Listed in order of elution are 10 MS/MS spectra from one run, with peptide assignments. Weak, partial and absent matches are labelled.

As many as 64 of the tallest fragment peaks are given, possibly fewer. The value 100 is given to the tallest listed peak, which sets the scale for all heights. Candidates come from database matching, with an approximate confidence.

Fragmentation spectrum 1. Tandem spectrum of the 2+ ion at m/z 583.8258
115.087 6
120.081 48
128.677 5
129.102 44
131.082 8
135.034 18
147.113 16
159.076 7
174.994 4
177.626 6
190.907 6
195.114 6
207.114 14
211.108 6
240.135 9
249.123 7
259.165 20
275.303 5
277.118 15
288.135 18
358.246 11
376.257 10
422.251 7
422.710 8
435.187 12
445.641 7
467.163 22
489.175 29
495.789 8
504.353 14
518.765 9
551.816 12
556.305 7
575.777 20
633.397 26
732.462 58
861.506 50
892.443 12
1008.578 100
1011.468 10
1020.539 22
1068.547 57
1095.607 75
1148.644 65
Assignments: 147.113 (y1 +K), 376.257 (y3 +TK), 504.353 (y4 +K), 633.397 (y5 +E), 732.462 (y6 +V), 861.506 (y7 +E), 1008.578 (y8 +F), 1095.607 (y9 +S), 159.076 (b2 +AS), 435.187 (b4 +FE), 892.443 (b8), 1020.539 (b9 +K), 129.102 (y1-H2O), 358.246 (y3-H2O), 422.251 (y7-H2O 2+), 495.789 (y8-H2O 2+), 288.135 (b3-H2O), 131.082 (a2), 249.123 (internal FE-CO), 277.118 (internal FE), 120.081 (immonium F)
Proposed peptide: ASFEVEKTKK
P(correct): 0.99
Modified residues: none; Molecular formula: C52H87N13O17; Precursor error: +2.4 ppm; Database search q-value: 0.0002; Protein's organism: Homo sapiens; Neutral mass: 1165.637 Da

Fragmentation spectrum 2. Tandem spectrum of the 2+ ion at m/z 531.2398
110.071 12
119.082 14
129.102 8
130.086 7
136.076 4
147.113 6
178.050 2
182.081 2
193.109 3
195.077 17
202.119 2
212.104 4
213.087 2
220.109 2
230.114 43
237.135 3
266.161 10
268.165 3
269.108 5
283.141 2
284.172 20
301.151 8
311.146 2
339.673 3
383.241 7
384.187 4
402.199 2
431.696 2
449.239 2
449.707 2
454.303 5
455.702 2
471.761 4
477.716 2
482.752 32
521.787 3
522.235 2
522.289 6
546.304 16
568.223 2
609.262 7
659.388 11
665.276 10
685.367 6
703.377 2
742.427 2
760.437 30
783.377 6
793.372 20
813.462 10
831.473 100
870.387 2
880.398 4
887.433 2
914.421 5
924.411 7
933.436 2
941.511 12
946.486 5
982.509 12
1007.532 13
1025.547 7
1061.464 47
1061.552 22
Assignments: 182.081 (y1 +Y), 568.223 (y5), 665.276 (y6 +P), 924.411 (y8 +MK), 269.108 (b2 +HM), 339.673 (b6 2+), 793.372 (b7 +D), 880.398 (b8 +S), 431.696 (b8-H2O 2+), 522.235 (precursor-H2O 2+), 110.071 (immonium H), 136.076 (immonium Y)
Proposed peptide: HMKPPSDSY
P(correct): 0.90
Modified residues: none; Molecular formula: C46H68N12O15S; Precursor error: +0.3 ppm; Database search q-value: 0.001; Protein's organism: Homo sapiens; Neutral mass: 1060.465 Da
Likely co-fragmented peptide: TQATIYVHK/2 at m/z 530.79, with 147.113 (y1), 230.114 (b2), 284.172 (y2), 301.151 (b3), 383.241 (y3), 402.199 (b4), 546.304 (y4), 659.388 (y5), 760.437 (y6), 831.473 (y7)

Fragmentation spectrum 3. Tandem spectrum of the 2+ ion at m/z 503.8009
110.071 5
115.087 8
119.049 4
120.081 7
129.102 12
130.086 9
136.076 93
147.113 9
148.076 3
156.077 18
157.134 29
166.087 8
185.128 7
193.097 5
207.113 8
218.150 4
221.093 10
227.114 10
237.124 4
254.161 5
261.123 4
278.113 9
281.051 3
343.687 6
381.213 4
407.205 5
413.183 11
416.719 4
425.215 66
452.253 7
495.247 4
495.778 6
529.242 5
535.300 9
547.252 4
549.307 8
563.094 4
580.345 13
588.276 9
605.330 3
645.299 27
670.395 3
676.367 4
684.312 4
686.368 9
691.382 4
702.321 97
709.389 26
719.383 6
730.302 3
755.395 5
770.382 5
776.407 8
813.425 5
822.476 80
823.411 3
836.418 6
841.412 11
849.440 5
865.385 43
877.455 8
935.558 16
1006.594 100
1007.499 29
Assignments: 147.113 (y1 +K), 218.150 (y2 +A), 381.213 (y3 +Y), 452.253 (y4 +A), 580.345 (y5 +K), 709.389 (y6 +E), 822.476 (y7 +L), 935.558 (y8 +L), 185.128 (b2 +AL), 129.102 (y1-H2O), 130.086 (y1-NH3), 691.382 (y6-H2O), 157.134 (a2), 1006.594 (precursor), 136.076 (immonium Y)
Proposed peptide: ALLEKAYAK
P(correct): 0.99
Modified residues: none; Molecular formula: C47H79N11O13; Precursor error: +1.4 ppm; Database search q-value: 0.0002; Neutral mass: 1005.587 Da
Likely co-fragmented peptide: RPPPSPSGTL/2 at m/z 504.78, with 254.161 (b2), 535.300 (b5), 719.383 (b7), 755.395 (y8), 776.407 (b8), 877.455 (b9)

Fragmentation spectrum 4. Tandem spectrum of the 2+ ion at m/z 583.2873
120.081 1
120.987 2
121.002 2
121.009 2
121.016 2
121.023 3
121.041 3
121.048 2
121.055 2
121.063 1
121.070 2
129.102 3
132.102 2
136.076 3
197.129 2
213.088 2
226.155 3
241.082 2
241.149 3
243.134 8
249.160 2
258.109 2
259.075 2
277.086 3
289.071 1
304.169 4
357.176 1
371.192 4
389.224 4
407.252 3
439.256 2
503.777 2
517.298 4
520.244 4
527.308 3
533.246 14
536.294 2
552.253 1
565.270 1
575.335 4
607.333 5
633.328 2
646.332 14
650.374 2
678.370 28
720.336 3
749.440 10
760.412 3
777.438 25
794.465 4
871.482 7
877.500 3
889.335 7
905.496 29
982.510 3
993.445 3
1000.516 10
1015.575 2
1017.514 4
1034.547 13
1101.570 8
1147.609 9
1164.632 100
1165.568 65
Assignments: 520.244 (y4), 633.328 (y5 +I), 533.246 (b4), 646.332 (b5 +I), 871.482 (b7 +PK), 1000.516 (b8 +E), 277.086 (y2-H2O), 982.510 (b8-H2O), 1165.568 (precursor), 120.081 (immonium F)
Proposed peptide: RNFDIPKEM(+15.99)
P(correct): 0.90
Modified residues: oxidation on M9; Molecular formula: C50H80N14O16S; Precursor error: +0.3 ppm; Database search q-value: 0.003; Protein's organism: Homo sapiens; Neutral mass: 1164.560 Da

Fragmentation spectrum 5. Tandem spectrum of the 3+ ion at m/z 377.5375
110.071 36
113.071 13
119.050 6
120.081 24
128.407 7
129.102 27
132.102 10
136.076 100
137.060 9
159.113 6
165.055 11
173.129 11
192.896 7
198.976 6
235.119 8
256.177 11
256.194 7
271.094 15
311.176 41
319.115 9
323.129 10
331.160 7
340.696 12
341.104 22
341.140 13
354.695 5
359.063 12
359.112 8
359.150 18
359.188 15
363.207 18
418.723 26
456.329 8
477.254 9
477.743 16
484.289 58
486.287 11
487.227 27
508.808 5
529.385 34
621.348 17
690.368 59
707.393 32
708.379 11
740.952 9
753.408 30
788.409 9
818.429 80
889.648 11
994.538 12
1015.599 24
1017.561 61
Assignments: 132.102 (y1 +L), 256.177 (b2 +RV), 484.289 (b4 +ID), 621.348 (b5 +H), 311.176 (b5 2+), 708.379 (b6 +S), 354.695 (b6 2+), 418.723 (b7 2+ +Q), 120.081 (b2-NH3 2+), 690.368 (b6-H2O), 818.429 (b7-H2O), 110.071 (immonium H), 136.076 (immonium Y)
Proposed peptide: RVIDHSQYL
P(correct): 0.99
Modified residues: none; Molecular formula: C50H79N15O15; Precursor error: +2.4 ppm; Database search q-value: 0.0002; Protein's organism: Homo sapiens; Neutral mass: 1129.591 Da

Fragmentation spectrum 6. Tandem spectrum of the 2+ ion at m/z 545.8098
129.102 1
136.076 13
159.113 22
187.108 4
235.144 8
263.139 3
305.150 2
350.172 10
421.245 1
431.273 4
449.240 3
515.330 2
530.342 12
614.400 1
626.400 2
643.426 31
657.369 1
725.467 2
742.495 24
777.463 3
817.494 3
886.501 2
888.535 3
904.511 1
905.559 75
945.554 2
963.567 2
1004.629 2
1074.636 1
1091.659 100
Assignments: 904.511 (y9), 187.108 (b2 +SV), 129.102 (y1-H2O), 886.501 (y9-H2O), 159.113 (a2)
Proposed peptide: SVQSASSAIIK
P(correct): 0.60
Other candidates: anything else (0.40)
Neutral mass: 1089.605 Da
Likely co-fragmented peptide: SVYVLVRQK/2 at m/z 546.33, with 350.172 (b3), 431.273 (y3), 449.240 (b4), 530.342 (y4), 643.426 (y5), 742.495 (y6), 817.494 (b7), 905.559 (y7), 945.554 (b8), 1004.629 (y8)

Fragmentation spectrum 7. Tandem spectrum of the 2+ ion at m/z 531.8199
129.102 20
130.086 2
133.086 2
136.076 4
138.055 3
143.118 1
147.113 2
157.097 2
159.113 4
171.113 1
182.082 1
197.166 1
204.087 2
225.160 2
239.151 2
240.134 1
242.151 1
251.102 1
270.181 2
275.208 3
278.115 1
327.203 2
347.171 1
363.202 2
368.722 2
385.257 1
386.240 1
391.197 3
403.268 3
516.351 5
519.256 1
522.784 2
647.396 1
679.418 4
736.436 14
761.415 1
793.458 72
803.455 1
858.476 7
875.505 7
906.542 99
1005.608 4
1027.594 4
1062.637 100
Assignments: 147.113 (y1 +K), 275.208 (y2 +K), 403.268 (y3 +Q), 516.351 (y4 +I), 679.418 (y5 +Y), 736.436 (y6 +G), 368.722 (y6 2+), 793.458 (y7 +G), 906.542 (y8 +L), 1005.608 (y9 +V), 157.097 (b2 +GV), 270.181 (b3 +L), 327.203 (b4 +G), 130.086 (y1-NH3), 385.257 (y3-H2O), 386.240 (y3-NH3), 129.102 (a2), 1062.637 (precursor), 143.118 (internal LG-CO), 171.113 (internal LG), 242.151 (internal IQ), 278.115 (internal GGY), 391.197 (internal LGGY), 136.076 (immonium Y)
Proposed peptide: GVLGGYIQKK
P(correct): 0.99
Modified residues: none; Molecular formula: C49H83N13O13; Precursor error: +1.8 ppm; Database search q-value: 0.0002; Protein's organism: Homo sapiens; Neutral mass: 1061.625 Da

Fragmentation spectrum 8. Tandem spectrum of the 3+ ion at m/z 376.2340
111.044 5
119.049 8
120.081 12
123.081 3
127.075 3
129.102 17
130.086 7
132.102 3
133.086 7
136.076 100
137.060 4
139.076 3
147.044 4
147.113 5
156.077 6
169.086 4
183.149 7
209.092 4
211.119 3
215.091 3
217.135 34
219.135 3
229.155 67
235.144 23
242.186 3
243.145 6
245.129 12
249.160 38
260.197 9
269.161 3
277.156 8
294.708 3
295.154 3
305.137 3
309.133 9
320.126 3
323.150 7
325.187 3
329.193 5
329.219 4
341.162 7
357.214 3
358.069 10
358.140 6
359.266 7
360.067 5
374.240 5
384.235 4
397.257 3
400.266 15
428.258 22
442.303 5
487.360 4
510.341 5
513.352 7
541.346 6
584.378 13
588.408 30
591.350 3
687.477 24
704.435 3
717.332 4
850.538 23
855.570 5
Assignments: 147.113 (y1 +K), 260.197 (y2 +L), 359.266 (y3 +V), 487.360 (y4 +K), 588.408 (y5 +T), 294.708 (y5 2+), 687.477 (y6 +V), 850.538 (y7 +Y), 277.156 (b2 +YL), 129.102 (y1-H2O), 130.086 (y1-NH3), 242.186 (y2-H2O), 249.160 (a2), 329.219 (internal VTK), 442.303 (internal TKVL), 136.076 (immonium Y)
Proposed peptide: YLYVTKVLK
P(correct): 0.99
Modified residues: none; Molecular formula: C56H91N11O13; Precursor error: +0.3 ppm; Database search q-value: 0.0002; Protein's organism: Homo sapiens; Neutral mass: 1125.680 Da

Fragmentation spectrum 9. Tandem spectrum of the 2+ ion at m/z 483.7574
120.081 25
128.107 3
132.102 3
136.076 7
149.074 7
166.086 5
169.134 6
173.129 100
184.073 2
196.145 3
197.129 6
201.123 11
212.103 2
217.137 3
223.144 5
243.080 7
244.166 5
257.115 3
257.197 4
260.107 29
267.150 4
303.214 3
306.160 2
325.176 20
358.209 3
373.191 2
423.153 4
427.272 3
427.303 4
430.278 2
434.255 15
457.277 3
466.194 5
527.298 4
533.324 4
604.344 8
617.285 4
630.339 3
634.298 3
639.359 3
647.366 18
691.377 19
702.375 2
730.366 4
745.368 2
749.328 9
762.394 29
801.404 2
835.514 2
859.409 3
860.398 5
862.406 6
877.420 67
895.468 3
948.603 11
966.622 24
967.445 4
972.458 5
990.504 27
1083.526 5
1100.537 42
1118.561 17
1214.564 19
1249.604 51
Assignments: 244.166 (y2 +PK), 358.209 (y3 +N), 457.277 (y4 +V), 604.344 (y5 +F), 691.377 (y6 +S), 895.468 (y8 +GF), 120.081 (immonium F)
Proposed peptide: AGFSFVNPK
P(correct): 0.90
Modified residues: none; Molecular formula: C46H67N11O12; Precursor error: +3.3 ppm; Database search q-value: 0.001; Protein's organism: Homo sapiens; Neutral mass: 965.500 Da
Likely co-fragmented peptide: SLMQIDDNVMRK/3 at m/z 483.91, with 201.123 (b2), 303.214 (y2), 434.255 (y3), 533.324 (y4), 647.366 (y5), 762.394 (y6), 877.420 (y7), 990.504 (y8), 1118.561 (y9), 1249.604 (y10)

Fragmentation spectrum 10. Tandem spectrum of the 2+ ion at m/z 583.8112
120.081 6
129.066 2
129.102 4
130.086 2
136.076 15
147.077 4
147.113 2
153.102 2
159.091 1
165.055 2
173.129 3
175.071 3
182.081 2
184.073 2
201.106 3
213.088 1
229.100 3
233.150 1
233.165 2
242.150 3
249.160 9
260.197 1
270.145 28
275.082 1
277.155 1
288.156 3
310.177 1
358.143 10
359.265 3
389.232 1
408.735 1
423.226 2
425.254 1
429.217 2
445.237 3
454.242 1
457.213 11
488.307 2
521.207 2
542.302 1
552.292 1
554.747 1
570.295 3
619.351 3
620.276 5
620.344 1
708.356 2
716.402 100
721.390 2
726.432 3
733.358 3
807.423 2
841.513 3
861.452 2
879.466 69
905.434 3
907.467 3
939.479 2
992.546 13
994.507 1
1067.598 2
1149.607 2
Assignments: 147.113 (y1 +K), 260.197 (y2 +L), 359.265 (y3 +V), 488.307 (y4 +E), 619.351 (y5 +M), 310.177 (y5 2+), 716.402 (y6 +P), 879.466 (y7 +Y), 992.546 (y8 +I), 175.071 (b2 +SS), 288.156 (b3 +I), 129.102 (y1-H2O), 130.086 (y1-NH3), 861.452 (y7-H2O), 270.145 (b3-H2O), 147.077 (a2), 201.106 (internal PM-CO), 229.100 (internal PM), 249.160 (internal IY-CO), 277.155 (internal IY), 358.143 (internal PME), 457.213 (internal PMEV), 521.207 (internal YPME), 570.295 (internal PMEVL), 136.076 (immonium Y)
Proposed peptide: SSIYPMEVLK
P(correct): 0.99
Modified residues: none; Molecular formula: C53H87N11O16S; Precursor error: +2.2 ppm; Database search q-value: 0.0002; Protein's organism: Homo sapiens; Neutral mass: 1165.608 Da

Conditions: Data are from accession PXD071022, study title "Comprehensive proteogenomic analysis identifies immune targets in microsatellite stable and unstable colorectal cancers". Sample from Homo sapiens. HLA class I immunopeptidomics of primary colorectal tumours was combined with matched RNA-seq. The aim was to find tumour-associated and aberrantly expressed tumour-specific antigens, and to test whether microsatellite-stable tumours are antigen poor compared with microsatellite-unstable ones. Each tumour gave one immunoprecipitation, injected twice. Sample conditions: material: primary tumor tissue (colon); clinical group: colorectal adenocarcinoma; extract: HLA class I peptides (W6/32 immunoprecipitation). No protease digestion was performed before the peptides were measured. MS instrument: Orbitrap Ascend.